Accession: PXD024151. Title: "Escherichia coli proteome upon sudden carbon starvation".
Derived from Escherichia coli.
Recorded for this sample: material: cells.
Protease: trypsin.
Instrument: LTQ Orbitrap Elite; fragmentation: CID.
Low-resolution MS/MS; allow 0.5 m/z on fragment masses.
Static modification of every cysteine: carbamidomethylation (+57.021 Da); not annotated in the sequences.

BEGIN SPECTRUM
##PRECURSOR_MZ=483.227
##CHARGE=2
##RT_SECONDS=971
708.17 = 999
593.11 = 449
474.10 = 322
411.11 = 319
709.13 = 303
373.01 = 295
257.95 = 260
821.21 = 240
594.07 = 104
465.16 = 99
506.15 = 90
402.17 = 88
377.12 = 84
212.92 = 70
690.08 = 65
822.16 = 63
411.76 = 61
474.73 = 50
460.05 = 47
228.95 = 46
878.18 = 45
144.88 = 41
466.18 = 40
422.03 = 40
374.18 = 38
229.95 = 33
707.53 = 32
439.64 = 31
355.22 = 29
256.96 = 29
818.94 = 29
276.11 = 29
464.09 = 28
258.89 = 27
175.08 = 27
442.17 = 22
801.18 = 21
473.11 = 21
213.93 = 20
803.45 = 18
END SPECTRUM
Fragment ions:
276.11  y2
377.12  y3
506.15  y4
593.11  y5
708.17  y6
821.21  y7
411.11  y7^2
878.18  y8
439.64  y8^2
144.88  b2
257.95  b3
373.01  b4
460.05  b5
402.17  y7-18^2
442.17  b5-18
801.18  b8-18
474.10  prec-18^2
374.18  b4 13C
594.07  y5 13C
709.13  y6 13C
822.16  y7 13C
Proposed peptide: SGLDSETEK
Chance of being right: 0.99
Alternative assignments: nothing close
Modifications: none; Calculated monoisotopic mass: 964.4349 Da; Source protein: tRNA/tmRNA (uracil-C(5))-methyltransferase (trmA, Q8X723); Species: Escherichia coli; Precursor neutral mass: 964.439 Da